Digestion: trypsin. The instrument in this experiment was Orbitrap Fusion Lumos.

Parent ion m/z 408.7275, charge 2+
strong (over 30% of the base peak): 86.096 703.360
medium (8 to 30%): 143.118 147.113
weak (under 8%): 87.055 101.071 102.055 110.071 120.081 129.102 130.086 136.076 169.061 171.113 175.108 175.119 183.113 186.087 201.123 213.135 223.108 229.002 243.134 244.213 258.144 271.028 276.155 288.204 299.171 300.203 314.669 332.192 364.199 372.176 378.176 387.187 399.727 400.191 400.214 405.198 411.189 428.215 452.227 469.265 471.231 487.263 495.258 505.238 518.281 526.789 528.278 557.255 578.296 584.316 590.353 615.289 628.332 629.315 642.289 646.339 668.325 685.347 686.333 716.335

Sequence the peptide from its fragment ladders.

The precursor appears at m/z 408.7275 with charge 2+; its neutral mass is 815.440 Da.

In the y series, reading runs from the C-terminus and begins at water plus a proton (19.018):
y1 147.113: +128.095 = K
y2 276.155: +129.042 = E
y3 405.198: +129.043 = E
y4 518.281: +113.083 = L/I
y5 646.339: +128.058 = Q
y6 703.360: +57.021 = G
From the last y ion to the intact peptide (MH+): 113.09 = L/I

The b series goes from the N-terminus, and its starting value is a proton (1.007):
b2 171.113: +170.106 = a gap (could be A + V, or G + L/I, in either order)
b3 299.171: +128.058 = Q

The match is the peptide IGQIEEK. Its calculated mass is 815.439 Da. Note that the steps do not separate L from I.

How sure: confident
Annotation:
m/z 147.113: y1
m/z 276.155: y2
m/z 405.198: y3
m/z 518.281: y4
m/z 646.339: y5
m/z 703.360: y6
m/z 171.113: b2
m/z 299.171: b3
m/z 129.102: y1-H2O
m/z 130.086: y1-NH3
m/z 258.144: y2-H2O
m/z 387.187: y3-H2O
m/z 628.332: y5-H2O
m/z 629.315: y5-NH3
m/z 314.669: y5-H2O++
m/z 685.347: y6-H2O
m/z 686.333: y6-NH3
m/z 143.118: a2
m/z 400.214: precursor-NH3++
m/z 186.087: internal-GQ
m/z 243.134: internal-IE
m/z 372.176: internal-IEE
m/z 428.215: internal-GQIE
m/z 86.096: immonium L/I
m/z 101.071: immonium Q
m/z 102.055: immonium E
Apparently also in the isolation window: RQDAIM(+15.99)YNAK, charge 3, m/z 409.21; its peaks: y3 332.192, b3 400.191, b4 471.231, y4 495.258, b5 584.316, y5 642.289